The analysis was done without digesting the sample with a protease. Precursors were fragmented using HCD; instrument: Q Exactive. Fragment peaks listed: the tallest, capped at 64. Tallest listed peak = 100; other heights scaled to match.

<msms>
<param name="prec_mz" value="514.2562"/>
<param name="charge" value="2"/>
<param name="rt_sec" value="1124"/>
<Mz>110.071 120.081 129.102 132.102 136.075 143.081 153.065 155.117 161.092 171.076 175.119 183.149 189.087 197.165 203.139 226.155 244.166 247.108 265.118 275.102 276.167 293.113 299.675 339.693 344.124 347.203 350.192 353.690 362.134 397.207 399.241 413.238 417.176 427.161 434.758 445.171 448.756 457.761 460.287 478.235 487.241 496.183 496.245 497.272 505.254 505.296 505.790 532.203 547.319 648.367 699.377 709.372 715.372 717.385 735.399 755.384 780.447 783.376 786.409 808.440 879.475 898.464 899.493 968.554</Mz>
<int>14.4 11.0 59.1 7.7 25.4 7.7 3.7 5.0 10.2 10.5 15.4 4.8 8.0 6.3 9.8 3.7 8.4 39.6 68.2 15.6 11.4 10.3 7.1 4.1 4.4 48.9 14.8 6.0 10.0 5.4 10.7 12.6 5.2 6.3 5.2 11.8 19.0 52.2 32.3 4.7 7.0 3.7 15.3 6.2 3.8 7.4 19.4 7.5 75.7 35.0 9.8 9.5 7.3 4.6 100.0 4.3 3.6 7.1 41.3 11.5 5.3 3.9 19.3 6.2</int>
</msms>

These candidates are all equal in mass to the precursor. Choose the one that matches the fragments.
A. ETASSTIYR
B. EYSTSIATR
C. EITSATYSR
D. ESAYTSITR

Candidate B: EYSTSIATR. Counting the matched b and y ions gives 2 for A, 9 for B, 2 for C and 3 for D.

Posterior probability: 99%
Ions assigned: 175.119 y1, 276.167 y2, 347.203 y3, 460.287 y4, 547.319 y5, 648.367 y6, 735.399 y7, 898.464 y8, 293.113 b2, 717.385 y7-H2O, 275.102 b2-H2O, 362.134 b3-H2O, 265.118 a2, 505.254 p-H2O(2+), 161.092 int ST-CO, 171.076 int ST-H2O, 189.087 int ST, 136.075 Y immonium